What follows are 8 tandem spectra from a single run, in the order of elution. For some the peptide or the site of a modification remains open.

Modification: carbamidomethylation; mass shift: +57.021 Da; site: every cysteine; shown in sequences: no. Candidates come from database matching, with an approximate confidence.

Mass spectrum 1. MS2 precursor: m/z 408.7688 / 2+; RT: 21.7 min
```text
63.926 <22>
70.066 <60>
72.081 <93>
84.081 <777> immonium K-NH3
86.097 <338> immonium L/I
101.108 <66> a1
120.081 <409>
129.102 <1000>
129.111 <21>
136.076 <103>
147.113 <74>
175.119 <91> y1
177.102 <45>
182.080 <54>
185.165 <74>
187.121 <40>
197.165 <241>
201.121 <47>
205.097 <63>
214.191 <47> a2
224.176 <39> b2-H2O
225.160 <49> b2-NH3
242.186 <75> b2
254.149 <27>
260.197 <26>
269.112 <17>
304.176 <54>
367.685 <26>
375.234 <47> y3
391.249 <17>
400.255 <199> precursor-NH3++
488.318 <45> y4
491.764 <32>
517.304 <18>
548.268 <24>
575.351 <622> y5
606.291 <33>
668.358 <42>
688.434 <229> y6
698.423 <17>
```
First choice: KISLSIR
Assignment confidence: 90%
Mods: none | Mass error: +0.2 ppm | Neutral mass: 815.523 Da

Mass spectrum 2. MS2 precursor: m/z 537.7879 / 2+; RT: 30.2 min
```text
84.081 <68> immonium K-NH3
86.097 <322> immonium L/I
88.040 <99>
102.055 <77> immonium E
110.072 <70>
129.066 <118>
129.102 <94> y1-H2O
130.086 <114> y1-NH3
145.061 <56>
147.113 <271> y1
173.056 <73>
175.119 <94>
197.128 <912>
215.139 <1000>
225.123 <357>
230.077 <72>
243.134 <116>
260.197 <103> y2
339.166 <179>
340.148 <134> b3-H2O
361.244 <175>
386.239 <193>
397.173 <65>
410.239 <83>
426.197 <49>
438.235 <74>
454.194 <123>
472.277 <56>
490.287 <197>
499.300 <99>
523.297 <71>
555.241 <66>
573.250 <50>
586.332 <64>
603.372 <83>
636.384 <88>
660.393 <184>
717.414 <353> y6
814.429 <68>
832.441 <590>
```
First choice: VEETVQELK
Assignment confidence: 55%
Neutral mass: 1073.561 Da

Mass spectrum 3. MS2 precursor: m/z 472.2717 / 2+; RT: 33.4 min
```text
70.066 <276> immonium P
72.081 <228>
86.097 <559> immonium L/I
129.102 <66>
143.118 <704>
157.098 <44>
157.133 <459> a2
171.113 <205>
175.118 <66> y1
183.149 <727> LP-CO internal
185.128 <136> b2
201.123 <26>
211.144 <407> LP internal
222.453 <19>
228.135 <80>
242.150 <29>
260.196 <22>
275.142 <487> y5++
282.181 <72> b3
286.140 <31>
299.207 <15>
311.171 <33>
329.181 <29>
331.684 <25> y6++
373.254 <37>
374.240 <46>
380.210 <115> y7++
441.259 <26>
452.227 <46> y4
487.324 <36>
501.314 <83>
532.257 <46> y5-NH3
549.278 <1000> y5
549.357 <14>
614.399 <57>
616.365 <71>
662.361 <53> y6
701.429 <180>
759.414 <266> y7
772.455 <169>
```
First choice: ALPLPGGYR
Assignment confidence: 85%
Mods: none | Mass error: +0.2 ppm | Neutral mass: 942.529 Da
Likely also present: AVGVELNLK, 2+, precursor 471.79. Ions: b2 171.113, b3 228.135, y2 260.196, y3 374.240, y4 487.324, y5 616.365, y7 772.455

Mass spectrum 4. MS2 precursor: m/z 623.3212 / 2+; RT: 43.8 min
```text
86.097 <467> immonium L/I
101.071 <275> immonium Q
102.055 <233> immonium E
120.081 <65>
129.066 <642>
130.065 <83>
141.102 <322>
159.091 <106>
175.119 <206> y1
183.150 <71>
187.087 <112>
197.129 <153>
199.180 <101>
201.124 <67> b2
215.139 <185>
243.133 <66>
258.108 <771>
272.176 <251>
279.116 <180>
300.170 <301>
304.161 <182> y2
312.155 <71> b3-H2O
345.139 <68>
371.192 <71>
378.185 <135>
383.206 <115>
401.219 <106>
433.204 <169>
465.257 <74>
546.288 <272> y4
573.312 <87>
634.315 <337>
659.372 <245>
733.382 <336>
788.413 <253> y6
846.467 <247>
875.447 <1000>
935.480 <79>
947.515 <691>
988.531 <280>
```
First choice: TVEQLEEIER
Assignment confidence: 80%
Neutral mass: 1244.628 Da
Likely also present: LWTLVTEQTR, 2+, precursor 623.84. Ions: b2 300.170, b3 401.219, y5 634.315, y6 733.382, y7 846.467, y8 947.515

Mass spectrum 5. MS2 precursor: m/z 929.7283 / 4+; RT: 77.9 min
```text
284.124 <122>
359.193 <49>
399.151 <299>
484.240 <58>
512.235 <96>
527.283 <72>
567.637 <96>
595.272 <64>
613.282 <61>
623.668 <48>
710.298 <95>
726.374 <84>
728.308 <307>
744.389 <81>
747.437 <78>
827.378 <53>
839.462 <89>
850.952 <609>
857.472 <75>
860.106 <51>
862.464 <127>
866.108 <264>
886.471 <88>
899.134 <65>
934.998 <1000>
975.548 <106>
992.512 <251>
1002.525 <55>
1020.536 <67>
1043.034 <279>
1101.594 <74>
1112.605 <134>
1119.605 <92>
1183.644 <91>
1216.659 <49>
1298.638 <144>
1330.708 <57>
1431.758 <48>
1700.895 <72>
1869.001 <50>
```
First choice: no peptide assigned
Neutral mass: 3714.884 Da

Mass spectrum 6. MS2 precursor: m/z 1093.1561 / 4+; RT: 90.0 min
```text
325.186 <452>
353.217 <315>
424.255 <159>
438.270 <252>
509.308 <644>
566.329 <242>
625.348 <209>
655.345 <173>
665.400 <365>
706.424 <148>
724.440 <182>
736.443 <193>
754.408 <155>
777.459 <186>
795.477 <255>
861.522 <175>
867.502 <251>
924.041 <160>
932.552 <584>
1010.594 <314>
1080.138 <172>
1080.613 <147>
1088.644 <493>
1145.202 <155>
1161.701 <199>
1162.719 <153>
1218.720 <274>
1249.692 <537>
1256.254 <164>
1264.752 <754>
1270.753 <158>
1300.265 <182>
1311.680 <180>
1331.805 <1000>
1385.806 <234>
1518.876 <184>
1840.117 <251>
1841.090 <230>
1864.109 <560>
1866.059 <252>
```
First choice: not identified
Neutral mass: 4368.595 Da

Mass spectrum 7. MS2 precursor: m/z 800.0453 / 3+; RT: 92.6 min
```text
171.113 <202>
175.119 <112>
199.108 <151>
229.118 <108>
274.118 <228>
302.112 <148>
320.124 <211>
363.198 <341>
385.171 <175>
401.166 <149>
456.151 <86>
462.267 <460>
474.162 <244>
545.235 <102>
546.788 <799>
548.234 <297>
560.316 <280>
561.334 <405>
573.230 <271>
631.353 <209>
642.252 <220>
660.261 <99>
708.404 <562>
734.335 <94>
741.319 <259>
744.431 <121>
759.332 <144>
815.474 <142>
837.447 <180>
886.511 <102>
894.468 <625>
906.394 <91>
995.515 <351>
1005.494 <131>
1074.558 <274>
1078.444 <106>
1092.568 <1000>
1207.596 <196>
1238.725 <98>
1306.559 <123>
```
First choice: unknown
Neutral mass: 2397.114 Da

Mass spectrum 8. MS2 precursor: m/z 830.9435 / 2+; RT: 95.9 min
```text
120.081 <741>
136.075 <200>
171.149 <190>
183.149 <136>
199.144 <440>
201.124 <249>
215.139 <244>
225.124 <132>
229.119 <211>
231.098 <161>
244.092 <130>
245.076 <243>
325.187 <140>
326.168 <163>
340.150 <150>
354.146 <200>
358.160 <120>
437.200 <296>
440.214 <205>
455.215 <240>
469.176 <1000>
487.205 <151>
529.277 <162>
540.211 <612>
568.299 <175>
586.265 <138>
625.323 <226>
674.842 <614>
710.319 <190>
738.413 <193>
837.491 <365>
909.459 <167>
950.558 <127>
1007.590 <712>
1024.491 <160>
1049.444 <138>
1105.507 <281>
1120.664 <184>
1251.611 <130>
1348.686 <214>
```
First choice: unassigned
Neutral mass: 1659.872 Da

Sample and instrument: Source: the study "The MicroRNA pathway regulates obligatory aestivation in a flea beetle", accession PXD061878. Sample species: Psylliodes chrysocephalus. The sample: material: whole body, adult females (pool of 4). Digestion was done with trypsin. MS2 spectra: HCD, acquired on Q Exactive.